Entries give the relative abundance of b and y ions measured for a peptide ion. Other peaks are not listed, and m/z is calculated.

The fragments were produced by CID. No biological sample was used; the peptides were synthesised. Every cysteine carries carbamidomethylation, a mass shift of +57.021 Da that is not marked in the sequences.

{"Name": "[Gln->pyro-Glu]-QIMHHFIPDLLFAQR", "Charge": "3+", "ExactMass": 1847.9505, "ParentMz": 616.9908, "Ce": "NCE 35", "msms": [[261.145, 2, "y4++"], [303.178, 3, "y2"], [317.687, 2, "y5++"], [374.215, 18, "y3"], [389.179, 9, "b6++"], [431.743, 28, "y7++"], [445.721, 28, "b7++"], [480.269, 100, "y8++"], [493.223, 1, "b4"], [494.247, 2, "b8++"], [521.283, 68, "y4"], [536.811, 6, "y9++"], [551.761, 25, "b9++"], [608.303, 15, "b10++"], [630.282, 6, "b5"], [634.367, 25, "y5"], [664.845, 39, "b11++"], [738.379, 11, "b12++"], [747.451, 15, "y6"], [773.897, 4, "b13++"], [777.350, 17, "b6"], [837.927, 3, "b14++"], [862.478, 7, "y7"], [890.434, 84, "b7"], [959.531, 41, "y8"], [1102.514, 3, "b9"], [1215.598, 4, "b10"], [1328.682, 1, "b11"]]}

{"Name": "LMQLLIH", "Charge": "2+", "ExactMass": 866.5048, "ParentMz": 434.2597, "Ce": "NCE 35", "msms": [[156.077, 4, "y1"], [245.132, 28, "b2"], [269.161, 8, "y2"], [312.197, 9, "y5++"], [373.190, 13, "b3"], [377.718, 11, "y6++"], [382.245, 13, "y3"], [486.274, 6, "b4"], [495.329, 27, "y4"], [599.359, 7, "b5"], [623.388, 100, "y5"], [712.443, 3, "b6"], [754.428, 8, "y6"]]}

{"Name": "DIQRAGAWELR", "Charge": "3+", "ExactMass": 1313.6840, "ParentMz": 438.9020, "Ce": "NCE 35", "msms": [[229.118, 12, "b2"], [257.143, 1, "b4++"], [288.203, 6, "y2"], [292.661, 3, "b5++"], [302.166, 15, "y4++"], [321.172, 4, "b6++"], [337.685, 4, "y5++"], [357.177, 13, "b3"], [366.195, 1, "y6++"], [401.714, 2, "y7++"], [417.246, 14, "y3"], [449.730, 5, "b8++"], [479.764, 10, "y8++"], [513.278, 2, "b4"], [514.251, 6, "b9++"], [543.794, 100, "y9++"], [570.793, 2, "b10++"], [584.315, 5, "b5"], [600.336, 2, "y10++"], [603.325, 16, "y4"], [641.337, 3, "b6"], [674.362, 3, "y5"], [712.374, 8, "b7"], [731.383, 2, "y6"]]}

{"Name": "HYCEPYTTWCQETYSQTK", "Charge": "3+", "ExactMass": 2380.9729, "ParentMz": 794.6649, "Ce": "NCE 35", "msms": [[248.160, 5, "y2"], [295.605, 1, "b4++"], [301.130, 4, "b2"], [344.131, 2, "b5++"], [376.219, 7, "y3"], [425.663, 4, "b6++"], [428.706, 2, "y7++"], [461.160, 2, "b3"], [463.251, 58, "y4"], [476.187, 6, "b7++"], [492.735, 8, "y8++"], [526.711, 5, "b8++"], [572.751, 34, "y9++"], [590.203, 26, "b4"], [619.750, 25, "b9++"], [626.314, 32, "y5"], [665.790, 44, "y10++"], [687.255, 6, "b5"], [699.766, 65, "b10++"], [716.314, 35, "y11++"], [727.362, 46, "y6"], [763.795, 45, "b11++"], [766.838, 38, "y12++"], [828.316, 62, "b12++"], [848.370, 2, "y13++"], [850.319, 26, "b6"], [856.405, 35, "y7"], [878.840, 44, "b13++"], [896.896, 24, "y14++"], [951.367, 89, "b7"], [960.372, 100, "b14++"], [961.417, 26, "y15++"], [984.463, 60, "y8"], [1003.888, 39, "b15++"], [1041.433, 5, "y16++"], [1052.414, 48, "b8"], [1067.917, 53, "b16++"], [1118.441, 39, "b17++"], [1144.494, 58, "y9"], [1238.494, 24, "b9"], [1330.573, 11, "y10"], [1398.524, 9, "b10"], [1431.621, 4, "y11"]]}

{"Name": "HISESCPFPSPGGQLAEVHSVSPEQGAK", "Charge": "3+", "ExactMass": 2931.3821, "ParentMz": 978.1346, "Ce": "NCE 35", "msms": [[357.647, 1, "b6++"], [403.230, 8, "y4"], [408.217, 1, "y8++"], [467.225, 6, "b4"], [479.708, 1, "b8++"], [520.262, 8, "y10++"], [528.234, 2, "b9++"], [532.273, 2, "y5"], [554.257, 6, "b5"], [569.796, 2, "y11++"], [571.750, 6, "b10++"], [620.277, 2, "b11++"], [629.325, 20, "y6"], [634.318, 3, "y12++"], [648.788, 1, "b12++"], [669.836, 5, "y13++"], [677.298, 4, "b13++"], [714.288, 35, "b6"], [716.357, 39, "y7"], [726.378, 5, "y14++"], [741.328, 5, "b14++"], [790.407, 4, "y15++"], [797.870, 3, "b15++"], [811.340, 4, "b7"], [815.426, 18, "y8"], [818.918, 2, "y16++"], [833.388, 7, "b16++"], [847.429, 4, "y17++"], [895.955, 39, "y18++"], [897.909, 12, "b17++"], [902.458, 56, "y9"], [939.471, 10, "y19++"], [947.444, 12, "b18++"], [958.409, 53, "b8"], [987.998, 34, "y20++"], [1015.973, 16, "b19++"], [1039.517, 42, "y10"], [1055.462, 4, "b9"], [1059.489, 18, "b20++"], [1061.532, 9, "y21++"], [1109.023, 14, "b21++"], [1110.058, 100, "y22++"], [1138.585, 16, "y11"], [1142.494, 25, "b10"], [1152.539, 17, "b22++"], [1190.073, 18, "y23++"], [1201.066, 2, "b23++"], [1233.589, 24, "y24++"], [1239.546, 4, "b11"], [1265.587, 12, "b24++"], [1267.628, 13, "y12"], [1296.568, 4, "b12"], [1298.111, 6, "y25++"], [1329.616, 6, "b25++"], [1338.665, 15, "y13"], [1341.627, 99, "y26++"], [1353.589, 9, "b13"], [1358.127, 4, "b26++"], [1393.646, 11, "b27++"], [1398.169, 8, "y27++"], [1451.749, 3, "y14"], [1481.648, 4, "b14"], [1594.732, 3, "b15"], [1665.769, 2, "b16"], [1790.903, 4, "y18"], [1794.812, 5, "b17"], [1893.880, 5, "b18"], [1974.988, 2, "y20"]]}

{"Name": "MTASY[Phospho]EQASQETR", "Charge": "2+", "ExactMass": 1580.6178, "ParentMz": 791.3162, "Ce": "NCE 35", "msms": [[276.167, 15, "y2"], [304.133, 7, "b3"], [391.165, 5, "b4"], [405.209, 22, "y3"], [474.723, 3, "y8++"], [533.268, 20, "y4"], [596.238, 9, "y9++"], [620.300, 100, "y5"], [634.194, 11, "b5"], [639.754, 10, "y10++"], [675.272, 57, "y11++"], [691.337, 67, "y6"], [725.796, 24, "y12++"], [763.237, 28, "b6"], [819.396, 31, "y7"], [891.295, 19, "b7"], [948.438, 44, "y8"], [962.333, 39, "b8"], [1049.365, 6, "b9"], [1177.423, 11, "b10"], [1191.468, 19, "y9"], [1278.500, 36, "y10"], [1306.466, 11, "b11"], [1349.537, 15, "y11"], [1407.513, 4, "b12"], [1450.585, 3, "y12"]]}

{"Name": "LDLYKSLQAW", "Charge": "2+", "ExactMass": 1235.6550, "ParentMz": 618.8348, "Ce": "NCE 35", "msms": [[205.097, 29, "y1"], [229.118, 11, "b2"], [276.134, 40, "y2"], [317.184, 2, "b5++"], [342.202, 32, "b3"], [360.700, 2, "b6++"], [366.706, 29, "y6++"], [404.193, 12, "y3"], [417.242, 4, "b7++"], [448.237, 2, "y7++"], [481.271, 7, "b8++"], [505.266, 47, "b4"], [516.790, 16, "b9++"], [517.277, 20, "y4"], [562.293, 30, "y9++"], [604.309, 44, "y5"], [633.361, 16, "b5"], [720.393, 5, "b6"], [732.404, 58, "y6"], [833.477, 34, "b7"], [895.467, 65, "y7"], [961.535, 96, "b8"], [1008.551, 41, "y8"], [1032.572, 100, "b9"], [1123.578, 5, "y9"]]}

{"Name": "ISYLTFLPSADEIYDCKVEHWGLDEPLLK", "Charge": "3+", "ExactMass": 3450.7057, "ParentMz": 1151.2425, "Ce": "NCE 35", "msms": [[470.334, 2, "y4"], [599.376, 6, "y5"], [725.387, 6, "b6"], [838.471, 6, "b7"], [862.445, 4, "y14++"], [884.509, 2, "y8"], [1001.491, 2, "y16++"], [1058.519, 2, "b18++"], [1070.588, 2, "y9"], [1123.040, 6, "b19++"], [1180.067, 4, "y19++"], [1207.647, 2, "y10"], [1215.586, 2, "y20++"], [1259.102, 7, "y21++"], [1307.628, 100, "y22++"], [1364.170, 63, "y23++"], [1427.176, 7, "b24++"], [1437.705, 44, "y24++"], [1488.228, 46, "y25++"], [1544.770, 7, "y26++"], [1723.884, 4, "y14"]]}

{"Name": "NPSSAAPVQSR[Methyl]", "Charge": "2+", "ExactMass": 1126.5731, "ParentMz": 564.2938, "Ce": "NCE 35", "msms": [[212.103, 9, "b2"], [276.167, 2, "y2"], [299.135, 4, "b3"], [300.677, 3, "y5++"], [336.195, 2, "y6++"], [386.167, 4, "b4"], [404.225, 3, "y3"], [457.204, 12, "b5"], [458.746, 7, "y9++"], [503.294, 2, "y4"], [507.272, 26, "y10++"], [528.241, 46, "b6"], [600.346, 100, "y5"], [671.383, 49, "y6"], [724.362, 1, "b8"], [742.421, 27, "y7"], [829.453, 28, "y8"], [852.421, 2, "b9"], [916.485, 9, "y9"]]}

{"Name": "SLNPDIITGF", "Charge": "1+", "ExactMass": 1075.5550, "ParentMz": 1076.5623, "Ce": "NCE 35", "msms": [[315.166, 1, "b3"], [412.219, 2, "b4"], [437.239, 4, "y4"], [527.246, 5, "b5"], [550.324, 4, "y5"], [640.330, 60, "b6"], [665.350, 2, "y6"], [753.414, 85, "b7"], [762.403, 100, "y7"], [854.462, 55, "b8"], [876.446, 43, "y8"], [911.483, 55, "b9"], [989.530, 3, "y9"]]}